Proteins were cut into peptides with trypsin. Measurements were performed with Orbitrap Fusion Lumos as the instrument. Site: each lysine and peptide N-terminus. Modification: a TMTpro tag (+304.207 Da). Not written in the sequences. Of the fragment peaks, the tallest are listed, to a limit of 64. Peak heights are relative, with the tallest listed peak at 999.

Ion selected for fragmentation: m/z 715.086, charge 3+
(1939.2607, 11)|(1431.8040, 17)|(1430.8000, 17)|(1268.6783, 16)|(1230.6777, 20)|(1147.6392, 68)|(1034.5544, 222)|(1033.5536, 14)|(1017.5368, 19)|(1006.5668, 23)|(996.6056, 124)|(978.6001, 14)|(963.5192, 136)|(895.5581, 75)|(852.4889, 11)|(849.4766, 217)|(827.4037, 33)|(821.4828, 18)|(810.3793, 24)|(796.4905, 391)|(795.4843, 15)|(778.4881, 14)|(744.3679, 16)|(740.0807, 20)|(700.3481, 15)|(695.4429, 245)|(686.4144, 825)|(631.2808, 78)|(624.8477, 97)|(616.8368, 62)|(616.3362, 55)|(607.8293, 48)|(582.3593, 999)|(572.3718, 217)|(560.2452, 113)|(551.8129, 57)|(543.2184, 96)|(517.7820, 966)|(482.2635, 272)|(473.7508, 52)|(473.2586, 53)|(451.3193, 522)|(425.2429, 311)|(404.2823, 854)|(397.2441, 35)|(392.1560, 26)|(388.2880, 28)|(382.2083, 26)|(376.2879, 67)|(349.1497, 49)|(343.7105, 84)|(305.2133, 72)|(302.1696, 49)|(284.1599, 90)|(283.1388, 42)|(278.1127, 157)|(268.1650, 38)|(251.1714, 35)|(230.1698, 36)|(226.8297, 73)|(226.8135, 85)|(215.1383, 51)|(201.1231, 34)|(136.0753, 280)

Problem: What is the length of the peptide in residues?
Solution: It has 14 residues.

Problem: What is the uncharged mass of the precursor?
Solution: That works out to 2142.236 Da: (m/z − 1.00728) × 3.

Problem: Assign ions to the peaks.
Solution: 136.0753 [immonium Y], 201.1231 [internal TV], 215.1383 [internal IT], 278.1127 [internal NY], 283.1388 [internal PAN], 284.1599 [internal TVT-H2O], 302.1696 [internal TVT], 305.2133 [whole tag], 349.1497 [internal ANY], 376.2879 [a1], 392.1560 [internal NYN], 404.2823 [b1], 451.3193 [y1], 560.2452 [internal PANYN], 572.3718 [b3], 582.3593 [y2], 631.2808 [internal PANYNA], 686.4144 [b4], 695.4429 [y3], 796.4905 [y4], 821.4828 [a5], 849.4766 [b5], 895.5581 [y5], 963.5192 [b6], 978.6001 [y6-H2O], 996.6056 [y6], 1006.5668 [a7], 1017.5368 [b7-NH3], 1034.5544 [b7], 1147.6392 [b8], 1230.6777 [b9-H2O], 1430.8000 [b11-H2O], 1431.8040 [b11-H2O iso1]

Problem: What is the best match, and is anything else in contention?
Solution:
#1 VPANYNAITVTIMK	near certain

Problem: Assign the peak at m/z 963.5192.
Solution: For m/z 963.5192, the assignment is b6: the first 6 residues (VPANYN), charge 1+.

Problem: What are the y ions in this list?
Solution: y1, y2, y3, y4, y5 and y6.

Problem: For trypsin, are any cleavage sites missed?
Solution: None were missed.

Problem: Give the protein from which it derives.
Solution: Outer membrane protein beta-barrel domain-containing protein (Bd2526, Q6MK84), residues 74 to 87.